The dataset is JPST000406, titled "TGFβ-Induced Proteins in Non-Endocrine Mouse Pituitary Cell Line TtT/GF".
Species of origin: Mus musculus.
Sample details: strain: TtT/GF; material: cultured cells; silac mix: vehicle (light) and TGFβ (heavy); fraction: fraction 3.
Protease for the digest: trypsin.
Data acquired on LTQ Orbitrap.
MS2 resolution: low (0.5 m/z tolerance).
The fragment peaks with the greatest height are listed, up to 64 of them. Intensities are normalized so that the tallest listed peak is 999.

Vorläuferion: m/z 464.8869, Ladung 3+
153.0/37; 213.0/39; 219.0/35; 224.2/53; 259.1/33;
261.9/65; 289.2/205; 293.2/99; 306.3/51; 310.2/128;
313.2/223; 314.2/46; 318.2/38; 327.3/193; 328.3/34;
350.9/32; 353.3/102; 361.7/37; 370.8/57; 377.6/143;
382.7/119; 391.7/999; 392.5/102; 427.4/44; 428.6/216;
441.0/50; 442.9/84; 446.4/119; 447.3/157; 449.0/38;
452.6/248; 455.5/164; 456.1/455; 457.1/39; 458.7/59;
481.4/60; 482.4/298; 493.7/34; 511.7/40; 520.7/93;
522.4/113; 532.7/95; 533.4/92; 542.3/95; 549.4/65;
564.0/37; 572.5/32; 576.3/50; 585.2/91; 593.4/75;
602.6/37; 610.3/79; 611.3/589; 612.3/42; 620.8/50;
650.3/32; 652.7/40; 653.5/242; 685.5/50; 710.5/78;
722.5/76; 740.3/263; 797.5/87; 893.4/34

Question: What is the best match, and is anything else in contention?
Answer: FR[Label:13C(6)]PDMEEEEAK[Label:13C(6)] [99%]

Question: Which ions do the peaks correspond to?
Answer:
391.7 → b(6)^2+
611.3 → y(5)
456.1 → b(7)^2+
482.4 → y(4)
740.3 → y(6)
653.5 → b(5)
327.3 → b(5)^2+
447.3 → b(7)-18^2+
310.2 → b(2)
382.7 → b(6)-18^2+
522.4 → b(4)
353.3 → y(3)
293.2 → b(2)-17
542.3 → y(9)^2+
520.7 → b(8)^2+
533.4 → y(9)-18^2+
585.2 → b(9)^2+
370.8 → y(6)^2+
224.2 → y(2)
306.3 → y(5)^2+
620.8 → b(10)^2+
612.3 → y(5) 13C
493.7 → y(8)^2+
893.4 → b(7)-18

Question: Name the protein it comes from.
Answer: Proteasome subunit beta type-7 (Psmb7, P70195), residues 185 to 195.

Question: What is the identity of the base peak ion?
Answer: That's b(6)^2+ at m/z 391.7, in other words the first 6 residues (FRPDME), charge 2+.

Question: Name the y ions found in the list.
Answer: y2, y3, y4, y5, y6, y8 and y9.

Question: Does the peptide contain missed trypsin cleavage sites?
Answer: Missed cleavages: none.